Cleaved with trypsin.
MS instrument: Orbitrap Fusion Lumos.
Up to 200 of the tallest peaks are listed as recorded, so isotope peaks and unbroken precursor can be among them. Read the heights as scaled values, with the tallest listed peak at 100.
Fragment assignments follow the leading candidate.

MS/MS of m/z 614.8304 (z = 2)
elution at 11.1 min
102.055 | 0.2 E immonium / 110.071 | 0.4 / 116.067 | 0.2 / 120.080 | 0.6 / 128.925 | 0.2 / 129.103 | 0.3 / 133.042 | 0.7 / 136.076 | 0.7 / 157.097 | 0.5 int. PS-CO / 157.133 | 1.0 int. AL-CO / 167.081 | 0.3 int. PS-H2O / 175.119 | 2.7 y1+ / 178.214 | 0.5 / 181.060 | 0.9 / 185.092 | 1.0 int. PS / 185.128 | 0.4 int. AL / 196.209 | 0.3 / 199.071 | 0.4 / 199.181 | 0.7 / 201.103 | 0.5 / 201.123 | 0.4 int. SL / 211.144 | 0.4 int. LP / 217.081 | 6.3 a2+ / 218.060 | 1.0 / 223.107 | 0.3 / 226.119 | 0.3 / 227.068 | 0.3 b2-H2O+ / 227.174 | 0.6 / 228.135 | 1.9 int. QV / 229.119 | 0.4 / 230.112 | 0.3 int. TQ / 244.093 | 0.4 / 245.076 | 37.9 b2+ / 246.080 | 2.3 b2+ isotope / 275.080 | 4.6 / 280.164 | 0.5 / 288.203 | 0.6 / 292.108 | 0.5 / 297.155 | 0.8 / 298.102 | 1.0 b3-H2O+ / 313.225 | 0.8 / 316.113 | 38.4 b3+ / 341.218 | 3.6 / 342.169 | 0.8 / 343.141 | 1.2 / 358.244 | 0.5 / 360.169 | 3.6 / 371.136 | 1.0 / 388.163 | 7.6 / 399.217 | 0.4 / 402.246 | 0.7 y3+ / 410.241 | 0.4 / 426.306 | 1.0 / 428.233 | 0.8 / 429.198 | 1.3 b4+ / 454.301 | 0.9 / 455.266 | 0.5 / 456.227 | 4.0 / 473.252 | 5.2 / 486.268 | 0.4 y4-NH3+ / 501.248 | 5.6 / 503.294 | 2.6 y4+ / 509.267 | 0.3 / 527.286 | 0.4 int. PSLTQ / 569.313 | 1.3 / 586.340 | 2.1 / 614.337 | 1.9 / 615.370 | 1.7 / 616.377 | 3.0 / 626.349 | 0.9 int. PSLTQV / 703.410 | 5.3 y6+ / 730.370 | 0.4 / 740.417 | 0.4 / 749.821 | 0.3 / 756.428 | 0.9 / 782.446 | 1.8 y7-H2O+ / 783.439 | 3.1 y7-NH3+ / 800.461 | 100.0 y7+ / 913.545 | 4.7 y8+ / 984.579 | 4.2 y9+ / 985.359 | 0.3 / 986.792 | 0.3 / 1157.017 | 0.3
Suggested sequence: DEALPSLTQVR
Confidence: almost certain
Modifications: none
Molecular formula: C52H89N15O19
Theoretical neutral mass: 1227.6459 Da
Backbone bonds with an ion: 7 of 10
Observed mass: 1227.646 Da